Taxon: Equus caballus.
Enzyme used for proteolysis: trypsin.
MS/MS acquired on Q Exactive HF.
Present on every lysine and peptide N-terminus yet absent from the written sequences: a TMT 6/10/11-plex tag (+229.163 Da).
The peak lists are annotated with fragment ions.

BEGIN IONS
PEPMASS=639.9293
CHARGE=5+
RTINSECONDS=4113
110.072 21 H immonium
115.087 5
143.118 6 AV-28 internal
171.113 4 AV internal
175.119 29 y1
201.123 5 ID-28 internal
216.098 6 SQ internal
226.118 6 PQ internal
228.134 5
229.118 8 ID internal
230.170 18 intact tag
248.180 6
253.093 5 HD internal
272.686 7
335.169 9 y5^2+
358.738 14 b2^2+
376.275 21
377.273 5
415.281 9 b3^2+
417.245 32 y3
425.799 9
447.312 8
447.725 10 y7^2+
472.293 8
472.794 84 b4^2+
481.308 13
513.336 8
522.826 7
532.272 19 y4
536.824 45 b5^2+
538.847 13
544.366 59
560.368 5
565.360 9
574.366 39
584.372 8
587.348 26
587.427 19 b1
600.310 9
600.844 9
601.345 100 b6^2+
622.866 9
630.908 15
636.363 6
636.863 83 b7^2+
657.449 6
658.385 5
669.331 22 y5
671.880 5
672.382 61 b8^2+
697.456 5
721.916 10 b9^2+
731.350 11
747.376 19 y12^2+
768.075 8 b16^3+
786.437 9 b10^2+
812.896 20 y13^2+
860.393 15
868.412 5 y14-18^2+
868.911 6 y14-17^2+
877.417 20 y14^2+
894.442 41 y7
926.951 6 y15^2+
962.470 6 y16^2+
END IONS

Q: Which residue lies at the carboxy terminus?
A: Arginine, R.

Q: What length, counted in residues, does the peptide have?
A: 23 amino acid residues.

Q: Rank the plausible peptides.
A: KEIDQEAAVEMSQLRDPQHDLER - very high